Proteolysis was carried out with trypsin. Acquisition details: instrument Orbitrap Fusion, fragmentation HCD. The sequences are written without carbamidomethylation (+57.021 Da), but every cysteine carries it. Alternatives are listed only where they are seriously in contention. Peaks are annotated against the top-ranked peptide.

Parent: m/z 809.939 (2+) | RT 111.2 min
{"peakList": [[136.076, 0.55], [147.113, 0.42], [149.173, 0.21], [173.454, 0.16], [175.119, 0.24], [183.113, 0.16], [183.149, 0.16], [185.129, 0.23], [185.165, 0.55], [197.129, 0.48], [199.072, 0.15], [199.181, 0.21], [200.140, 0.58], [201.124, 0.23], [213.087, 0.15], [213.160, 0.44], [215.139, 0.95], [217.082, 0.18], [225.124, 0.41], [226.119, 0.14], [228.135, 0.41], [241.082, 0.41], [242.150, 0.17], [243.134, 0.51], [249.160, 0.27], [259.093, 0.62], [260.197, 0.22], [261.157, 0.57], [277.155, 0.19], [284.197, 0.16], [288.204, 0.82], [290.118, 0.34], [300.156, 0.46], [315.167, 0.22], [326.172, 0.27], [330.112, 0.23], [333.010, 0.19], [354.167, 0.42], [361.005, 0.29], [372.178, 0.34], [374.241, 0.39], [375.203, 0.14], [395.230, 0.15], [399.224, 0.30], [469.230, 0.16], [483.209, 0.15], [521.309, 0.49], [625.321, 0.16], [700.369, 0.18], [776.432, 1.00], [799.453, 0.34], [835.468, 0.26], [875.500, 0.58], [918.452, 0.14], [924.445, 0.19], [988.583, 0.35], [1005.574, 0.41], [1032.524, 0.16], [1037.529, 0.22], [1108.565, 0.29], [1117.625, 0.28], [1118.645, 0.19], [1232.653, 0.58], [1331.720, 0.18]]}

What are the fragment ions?
147.113 [y1+], 215.139 [a2+], 225.124 [b2-H2O+], 243.134 [b2+], 261.157 [y2+], 284.197 [LGL internal], 300.156 [ELG internal], 315.167 [LSN internal], 354.167 [b3-H2O+], 372.178 [b3+], 374.241 [y3+], 375.203 [NIF internal], 483.209 [b4-H2O+], 521.309 [y4+], 835.468 [y7+], 1005.574 [y9+]

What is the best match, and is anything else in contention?
ELEELGLSNIFINK (confidence 99%)

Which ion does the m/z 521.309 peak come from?
Identity of m/z 521.309: y4+ - the last 4 residues (FINK), charge 1+.

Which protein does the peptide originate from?
Peptidase T (pepT, P58794), residues 46 to 59.